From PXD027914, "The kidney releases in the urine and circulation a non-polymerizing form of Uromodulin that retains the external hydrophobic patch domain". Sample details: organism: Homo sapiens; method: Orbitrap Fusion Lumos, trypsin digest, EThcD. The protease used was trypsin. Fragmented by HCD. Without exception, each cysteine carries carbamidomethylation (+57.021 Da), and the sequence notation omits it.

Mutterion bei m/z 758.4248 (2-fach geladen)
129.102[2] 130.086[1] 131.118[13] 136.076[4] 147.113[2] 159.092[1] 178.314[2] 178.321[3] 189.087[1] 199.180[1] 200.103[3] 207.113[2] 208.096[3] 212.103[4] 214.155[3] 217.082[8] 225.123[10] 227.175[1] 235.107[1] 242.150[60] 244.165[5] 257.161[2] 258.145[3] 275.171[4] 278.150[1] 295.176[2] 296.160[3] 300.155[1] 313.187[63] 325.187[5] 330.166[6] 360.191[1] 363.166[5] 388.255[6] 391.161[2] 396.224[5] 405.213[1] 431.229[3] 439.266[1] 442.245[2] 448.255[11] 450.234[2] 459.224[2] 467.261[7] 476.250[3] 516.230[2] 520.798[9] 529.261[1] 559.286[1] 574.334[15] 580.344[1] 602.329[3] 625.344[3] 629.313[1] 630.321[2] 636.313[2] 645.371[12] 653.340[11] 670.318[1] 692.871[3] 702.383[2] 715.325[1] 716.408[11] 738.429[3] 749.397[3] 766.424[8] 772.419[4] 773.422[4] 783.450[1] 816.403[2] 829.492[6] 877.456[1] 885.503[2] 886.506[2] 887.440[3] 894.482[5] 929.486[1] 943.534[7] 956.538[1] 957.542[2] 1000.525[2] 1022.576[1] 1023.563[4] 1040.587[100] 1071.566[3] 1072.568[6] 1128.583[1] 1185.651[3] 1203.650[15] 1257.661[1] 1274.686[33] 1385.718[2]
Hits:
- LQAYPNLAAWLQK 0.90
Elemental formula: C72H110N18O18
Monoisotopic mass: 1514.8245 Da
Share of listed intensity explained: 77%
Bond coverage: 11 of 12
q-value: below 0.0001
Neutral mass: 1514.835 Da
Peak assignments:
ion	m/z
y1-H2O	129.102
y1-NH3	130.086
imm(Y)	136.076
y1	147.113
imm(W)	159.092
int(QA)	200.103
int(AY-CO)	207.113
int(PN)	212.103
a2	214.155
b2-NH3	225.123
int(AY)	235.107
b2	242.150
y2-H2O	257.161
y2-NH3	258.145
y2	275.171
b3-H2O	295.176
b3-NH3	296.160
b3	313.187
int(PNL)	325.187
int(QAY)	363.166
y3	388.255
int(PNLA)	396.224
int(LAAW)	442.245
a4	448.255
b4-NH3	459.224
int(PNLAA)	467.261
b4	476.250
y9 2+	520.798
y4	574.334
y10 2+	602.329
y5	645.371
int(PNLAAW)	653.340
b6-NH3	670.318
y6	716.408
y7	829.492
y8	943.534
y9-NH3	1023.563
y9	1040.587
b10	1128.583
y10	1203.650
y11-NH3	1257.661
y11	1274.686
y12-NH3	1385.718